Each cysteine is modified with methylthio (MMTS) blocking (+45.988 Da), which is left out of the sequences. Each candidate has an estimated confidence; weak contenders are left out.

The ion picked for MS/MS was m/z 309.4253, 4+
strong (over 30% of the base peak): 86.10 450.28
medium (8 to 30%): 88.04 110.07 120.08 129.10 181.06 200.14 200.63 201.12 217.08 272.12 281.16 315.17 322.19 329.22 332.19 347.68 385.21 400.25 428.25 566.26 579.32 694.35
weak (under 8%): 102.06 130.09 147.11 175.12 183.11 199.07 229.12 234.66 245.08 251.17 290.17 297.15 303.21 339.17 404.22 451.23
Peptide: AKDILDEFRK [0.99]
Precursor mass error: +0.3 ppm; Neutral mass: 1233.672 Da
Annotated peaks: [(86.10, "immonium L/I"), (88.04, "immonium D"), (102.06, "immonium E"), (120.08, "immonium F"), (129.10, "y(1)-H2O+"), (130.09, "y(1)-NH3+"), (147.11, "y(1)+"), (183.11, "b(2)-NH3+"), (200.14, "b(2)+"), (201.12, "int(DI-CO)"), (217.08, "int(DE-CO)"), (229.12, "int(DI)"), (245.08, "int(DE)"), (281.16, "y(4)-H2O++"), (290.17, "y(4)++"), (297.15, "b(3)-H2O+"), (303.21, "y(2)+"), (315.17, "b(3)+"), (339.17, "y(5)-NH3++"), (347.68, "y(5)++"), (400.25, "a(4)+"), (404.22, "y(6)++"), (428.25, "b(4)+"), (450.28, "y(3)+"), (579.32, "y(4)+"), (694.35, "y(5)+")]

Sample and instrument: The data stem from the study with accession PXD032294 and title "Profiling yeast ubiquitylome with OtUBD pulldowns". Sample from Saccharomyces cerevisiae. Conditions of this sample: material: whole cell lysate, affinity pulldown eluate; medium: YPD; time: mid-exponential phase. The digestion used trypsin. The spectra were recorded on Q Exactive.